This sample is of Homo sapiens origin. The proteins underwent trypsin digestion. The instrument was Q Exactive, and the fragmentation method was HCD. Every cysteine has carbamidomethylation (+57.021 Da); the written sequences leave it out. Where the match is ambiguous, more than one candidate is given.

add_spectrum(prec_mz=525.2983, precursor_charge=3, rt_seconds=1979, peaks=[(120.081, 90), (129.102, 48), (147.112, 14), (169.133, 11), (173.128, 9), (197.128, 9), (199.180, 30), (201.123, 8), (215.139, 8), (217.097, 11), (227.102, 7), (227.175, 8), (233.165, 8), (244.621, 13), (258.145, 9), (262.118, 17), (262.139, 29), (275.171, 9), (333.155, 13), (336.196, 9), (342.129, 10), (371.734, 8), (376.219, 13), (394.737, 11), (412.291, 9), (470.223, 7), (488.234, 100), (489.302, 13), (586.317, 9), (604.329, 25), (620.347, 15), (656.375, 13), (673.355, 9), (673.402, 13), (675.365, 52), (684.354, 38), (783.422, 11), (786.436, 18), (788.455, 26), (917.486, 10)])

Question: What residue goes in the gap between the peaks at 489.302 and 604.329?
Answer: Gap: 115.027 | Match: aspartate (D) | Residue mass: 115.027

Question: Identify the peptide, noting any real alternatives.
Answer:
  VTKNITEIADLTQK (99%)

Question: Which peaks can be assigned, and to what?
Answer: y1-H2O+ (129.102), y1+ (147.112), a2+ (173.128), b2+ (201.123), y2-NH3+ (258.145), y2+ (275.171), y3+ (376.219), y4+ (489.302), y5-H2O+ (586.317), y5+ (604.329), y6+ (675.365), b7+ (786.436), y7+ (788.455), y8+ (917.486)

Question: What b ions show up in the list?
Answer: b2 and b7.